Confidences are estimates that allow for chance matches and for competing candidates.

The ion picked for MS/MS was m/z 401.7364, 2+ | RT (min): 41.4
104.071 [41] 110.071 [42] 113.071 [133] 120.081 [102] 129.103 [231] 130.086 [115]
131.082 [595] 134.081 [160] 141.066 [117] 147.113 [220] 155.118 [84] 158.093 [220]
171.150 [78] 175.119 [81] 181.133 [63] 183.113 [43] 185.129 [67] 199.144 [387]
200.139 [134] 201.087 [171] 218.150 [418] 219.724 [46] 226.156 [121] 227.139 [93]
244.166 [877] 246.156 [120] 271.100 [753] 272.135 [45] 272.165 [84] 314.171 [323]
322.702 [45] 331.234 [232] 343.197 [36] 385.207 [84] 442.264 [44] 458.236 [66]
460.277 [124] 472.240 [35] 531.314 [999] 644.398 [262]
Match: (+57.02)-TLAEIAK - 90%
Modifications: carbamidomethylation on the N-terminus
Elemental formula: C35H63N9O12
Monoisotopic mass: 801.4596 Da
Backbone bonds with an ion: 6 of 6
Precursor neutral mass: 801.458 Da
Order not fixed by the main ion series: none
Annotated peaks:
129.103  y1-18
130.086  y1-17
131.082  a1
147.113  y1
185.129  int LA
200.139  y2-18
201.087  int AE
218.150  y2
244.166  a2
314.171  int LAE
322.702  y6^2
331.234  y3
343.197  b3
385.207  int AEIA
442.264  y4-18
460.277  y4
472.240  b4
531.314  y5
644.398  y6

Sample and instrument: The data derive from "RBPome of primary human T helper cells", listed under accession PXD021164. Species: Homo sapiens. Recorded for this sample: material: induced regulatory CD4+ T cells; treatment: UV crosslinking; extract: oligo-dT RNA interactome capture eluate, RNase treated. Digestion protease: trypsin. MS/MS on Q Exactive HF, fragmentation by HCD.